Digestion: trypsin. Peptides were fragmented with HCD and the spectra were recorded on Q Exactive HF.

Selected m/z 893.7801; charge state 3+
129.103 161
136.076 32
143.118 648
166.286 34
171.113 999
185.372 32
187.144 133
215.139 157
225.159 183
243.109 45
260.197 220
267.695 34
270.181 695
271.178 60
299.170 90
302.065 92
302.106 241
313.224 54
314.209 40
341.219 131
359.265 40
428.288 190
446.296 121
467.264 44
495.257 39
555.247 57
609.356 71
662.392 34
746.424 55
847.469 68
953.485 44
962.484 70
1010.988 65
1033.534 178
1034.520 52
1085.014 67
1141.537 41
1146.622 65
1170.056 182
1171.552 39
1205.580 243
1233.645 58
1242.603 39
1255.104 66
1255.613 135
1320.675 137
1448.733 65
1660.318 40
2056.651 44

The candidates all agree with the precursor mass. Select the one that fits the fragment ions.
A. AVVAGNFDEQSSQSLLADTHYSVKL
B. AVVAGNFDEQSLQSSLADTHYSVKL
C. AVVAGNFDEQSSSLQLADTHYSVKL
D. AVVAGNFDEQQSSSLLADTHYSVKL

The answer is B, AVVAGNFDEQSLQSSLADTHYSVKL. How many b and y ions match? 18 for A, 21 for B, 18 for C and 18 for D.

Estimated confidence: 0.99
Labelled peaks: 260.197 y2; 359.265 y3; 446.296 y4; 609.356 y5; 746.424 y6; 847.469 y7; 962.484 y8; 1033.534 y9; 1146.622 y10; 1233.645 y11; 1320.675 y12; 1448.733 y13; 953.485 y17++; 1010.988 y18++; 1141.537 y20++; 1170.056 y21++; 1205.580 y22++; 1255.104 y23++; 171.113 b2; 270.181 b3; 341.219 b4; 428.288 y4-H2O; 215.139 y4-NH3++; 495.257 b6-NH3; 143.118 a2; 313.224 a4; 243.109 int(AGN); 136.076 imm. Y; 1255.613 y23++ iso1